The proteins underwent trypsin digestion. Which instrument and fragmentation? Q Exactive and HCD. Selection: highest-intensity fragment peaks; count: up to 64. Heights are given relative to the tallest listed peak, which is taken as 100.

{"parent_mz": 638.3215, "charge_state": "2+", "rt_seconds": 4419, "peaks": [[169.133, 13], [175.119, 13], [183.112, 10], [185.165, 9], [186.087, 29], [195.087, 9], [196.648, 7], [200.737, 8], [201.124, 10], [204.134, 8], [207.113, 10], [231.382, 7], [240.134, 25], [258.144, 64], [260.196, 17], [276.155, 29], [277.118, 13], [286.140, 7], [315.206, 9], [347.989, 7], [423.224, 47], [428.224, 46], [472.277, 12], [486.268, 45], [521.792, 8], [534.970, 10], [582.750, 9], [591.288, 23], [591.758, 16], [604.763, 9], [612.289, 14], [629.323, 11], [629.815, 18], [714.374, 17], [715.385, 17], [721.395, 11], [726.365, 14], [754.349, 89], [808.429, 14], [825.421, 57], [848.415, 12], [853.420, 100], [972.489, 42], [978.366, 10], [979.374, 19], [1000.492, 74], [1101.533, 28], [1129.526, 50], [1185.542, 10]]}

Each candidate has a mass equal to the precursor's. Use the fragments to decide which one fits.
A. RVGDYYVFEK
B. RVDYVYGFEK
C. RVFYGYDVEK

Answer: A
Compare the matched b and y ions: 9 for A, 5 for B and 3 for C.

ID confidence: very strong, 99%
What each peak is:
mz,ion
853.420,b7
754.349,b6
1000.492,b8
258.144,y2-H2O
825.421,a7
1129.526,b9
423.224,y3
428.224,b4
972.489,a8
276.155,y2
1101.533,y9-H2O
591.288,b5
629.815,p-NH3++
277.118,FE internal
848.415,y6
629.323,p-H2O++